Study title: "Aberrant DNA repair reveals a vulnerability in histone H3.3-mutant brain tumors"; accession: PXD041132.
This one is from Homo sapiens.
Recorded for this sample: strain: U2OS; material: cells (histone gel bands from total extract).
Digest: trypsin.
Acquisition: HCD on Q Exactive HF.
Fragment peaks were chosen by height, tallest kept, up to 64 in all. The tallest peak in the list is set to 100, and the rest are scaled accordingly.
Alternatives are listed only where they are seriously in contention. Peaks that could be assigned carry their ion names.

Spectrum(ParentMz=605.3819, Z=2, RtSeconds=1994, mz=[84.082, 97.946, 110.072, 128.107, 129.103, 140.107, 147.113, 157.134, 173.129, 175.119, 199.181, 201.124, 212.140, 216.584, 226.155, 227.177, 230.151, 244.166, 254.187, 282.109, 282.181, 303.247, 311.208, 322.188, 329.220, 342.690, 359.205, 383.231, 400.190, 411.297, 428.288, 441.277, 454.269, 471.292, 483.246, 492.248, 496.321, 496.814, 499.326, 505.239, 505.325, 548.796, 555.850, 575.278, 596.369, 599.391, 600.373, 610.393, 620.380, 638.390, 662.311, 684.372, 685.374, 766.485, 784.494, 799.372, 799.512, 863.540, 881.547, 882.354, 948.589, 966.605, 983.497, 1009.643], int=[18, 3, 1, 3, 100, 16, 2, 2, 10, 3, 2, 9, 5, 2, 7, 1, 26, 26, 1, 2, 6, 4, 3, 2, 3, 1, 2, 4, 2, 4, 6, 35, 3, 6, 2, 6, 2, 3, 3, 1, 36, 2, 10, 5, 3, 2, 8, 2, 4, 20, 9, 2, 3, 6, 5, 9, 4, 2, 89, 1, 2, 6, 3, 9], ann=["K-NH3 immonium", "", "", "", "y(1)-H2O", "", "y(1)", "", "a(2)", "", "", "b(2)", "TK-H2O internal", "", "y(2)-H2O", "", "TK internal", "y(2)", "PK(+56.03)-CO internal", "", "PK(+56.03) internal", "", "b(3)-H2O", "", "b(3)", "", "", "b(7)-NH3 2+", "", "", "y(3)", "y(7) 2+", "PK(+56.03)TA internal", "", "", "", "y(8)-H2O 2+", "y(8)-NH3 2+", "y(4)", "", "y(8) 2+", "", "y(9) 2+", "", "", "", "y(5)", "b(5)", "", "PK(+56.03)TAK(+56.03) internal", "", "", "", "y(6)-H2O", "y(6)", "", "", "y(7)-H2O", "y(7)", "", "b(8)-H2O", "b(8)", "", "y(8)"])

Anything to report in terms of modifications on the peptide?
Yes - propionylation on K5 and propionylation on K8.

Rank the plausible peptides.
- VTKPK(+56.03)TAK(+56.03)PK: 90%

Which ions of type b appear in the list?
b2, b3, b5 and b8.